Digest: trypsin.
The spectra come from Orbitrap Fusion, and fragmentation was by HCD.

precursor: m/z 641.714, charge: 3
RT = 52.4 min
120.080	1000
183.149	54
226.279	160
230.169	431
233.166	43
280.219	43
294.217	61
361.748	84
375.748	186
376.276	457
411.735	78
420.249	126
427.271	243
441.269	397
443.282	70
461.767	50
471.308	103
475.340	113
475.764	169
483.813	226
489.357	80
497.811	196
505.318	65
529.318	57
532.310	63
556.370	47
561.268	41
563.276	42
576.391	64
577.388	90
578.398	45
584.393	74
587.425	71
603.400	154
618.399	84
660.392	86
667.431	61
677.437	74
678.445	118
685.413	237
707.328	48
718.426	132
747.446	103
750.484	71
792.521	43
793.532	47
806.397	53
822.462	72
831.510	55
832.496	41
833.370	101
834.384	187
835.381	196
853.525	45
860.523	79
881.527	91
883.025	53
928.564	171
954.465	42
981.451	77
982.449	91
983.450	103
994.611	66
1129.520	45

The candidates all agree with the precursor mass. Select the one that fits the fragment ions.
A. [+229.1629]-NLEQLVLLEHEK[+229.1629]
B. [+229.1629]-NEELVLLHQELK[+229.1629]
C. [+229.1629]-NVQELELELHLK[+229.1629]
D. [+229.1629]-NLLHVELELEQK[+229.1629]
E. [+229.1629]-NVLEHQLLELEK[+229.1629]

Answer: E ([+229.1629]-NVLEHQLLELEK[+229.1629]). b and y ions matched: 2 for A, 3 for B, 3 for C, 1 for D and 12 for E.

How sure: 99%
What each peak is:
whole tag	230.169
y1+	376.276
b5++	411.735
b2+	443.282
b6++	475.764
y2+	505.318
b7++	532.310
b3+	556.370
y3+	618.399
b4+	685.413
y4+	747.446
b5+	822.462
y5+	860.523